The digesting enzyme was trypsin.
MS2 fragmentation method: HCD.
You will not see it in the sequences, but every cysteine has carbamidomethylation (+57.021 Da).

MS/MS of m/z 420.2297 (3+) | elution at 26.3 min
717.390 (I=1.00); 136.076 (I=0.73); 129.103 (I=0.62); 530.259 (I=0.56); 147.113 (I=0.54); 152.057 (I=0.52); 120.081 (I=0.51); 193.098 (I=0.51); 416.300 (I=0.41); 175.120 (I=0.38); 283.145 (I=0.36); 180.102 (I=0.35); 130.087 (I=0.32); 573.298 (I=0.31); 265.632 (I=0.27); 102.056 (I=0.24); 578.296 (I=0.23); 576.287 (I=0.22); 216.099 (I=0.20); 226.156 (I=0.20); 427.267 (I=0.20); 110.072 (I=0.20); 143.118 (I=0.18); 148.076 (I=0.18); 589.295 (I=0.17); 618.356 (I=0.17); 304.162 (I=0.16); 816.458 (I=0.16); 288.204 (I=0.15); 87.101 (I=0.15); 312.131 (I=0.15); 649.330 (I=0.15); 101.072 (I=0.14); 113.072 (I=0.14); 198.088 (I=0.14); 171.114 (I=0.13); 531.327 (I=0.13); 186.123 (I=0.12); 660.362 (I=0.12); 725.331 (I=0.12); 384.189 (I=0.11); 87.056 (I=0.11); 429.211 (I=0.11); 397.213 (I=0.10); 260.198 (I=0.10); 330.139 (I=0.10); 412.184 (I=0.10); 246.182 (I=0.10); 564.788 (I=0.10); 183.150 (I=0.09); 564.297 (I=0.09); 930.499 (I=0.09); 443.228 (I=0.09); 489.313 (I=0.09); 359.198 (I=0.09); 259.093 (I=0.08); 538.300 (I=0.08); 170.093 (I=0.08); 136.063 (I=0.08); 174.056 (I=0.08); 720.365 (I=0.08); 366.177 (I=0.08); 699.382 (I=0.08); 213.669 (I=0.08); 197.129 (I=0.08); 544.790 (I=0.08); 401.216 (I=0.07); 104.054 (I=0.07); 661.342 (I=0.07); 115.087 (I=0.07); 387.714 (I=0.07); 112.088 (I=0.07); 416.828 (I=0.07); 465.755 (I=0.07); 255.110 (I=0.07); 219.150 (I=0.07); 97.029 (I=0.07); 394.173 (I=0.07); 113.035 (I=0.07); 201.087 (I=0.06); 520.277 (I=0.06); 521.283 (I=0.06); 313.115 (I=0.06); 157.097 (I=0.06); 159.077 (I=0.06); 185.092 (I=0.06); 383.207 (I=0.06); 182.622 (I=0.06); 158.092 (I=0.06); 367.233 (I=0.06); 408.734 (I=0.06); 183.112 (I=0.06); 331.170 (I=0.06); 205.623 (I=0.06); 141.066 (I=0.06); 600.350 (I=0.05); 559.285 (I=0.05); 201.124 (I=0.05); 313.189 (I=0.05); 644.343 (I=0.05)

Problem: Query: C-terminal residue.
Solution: K, lysine.

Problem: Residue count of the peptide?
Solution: 12 residues in total.

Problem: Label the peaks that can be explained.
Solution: 147.113: y1 | 416.300: y3 | 531.327: y4 | 660.362: y5 | 717.390: y6 | 359.198: y6^2+ | 816.458: y7 | 408.734: y7^2+ | 930.499: y8 | 465.755: y8^2+ | 544.790: y10^2+ | 573.298: y11^2+ | 171.114: b2 | 443.228: b5 | 129.103: y1-H2O | 130.087: y1-NH3 | 699.382: y6-H2O | 564.297: y11-H2O^2+ | 564.788: y11-NH3^2+ | 143.118: a2 | 198.088: GGT-H2O internal | 216.099: GGT internal | 330.139: GGTN internal | 87.056: imm N | 102.056: imm E | 112.088: imm R-NH3

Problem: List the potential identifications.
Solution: IGGTNVGEDIRK, 0.99

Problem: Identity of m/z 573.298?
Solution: The signal at m/z 573.298 corresponds to y11^2+, namely the last 11 residues (GGTNVGEDIRK), charge 2+.

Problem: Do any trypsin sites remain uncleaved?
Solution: Missed sites: 1, after R11.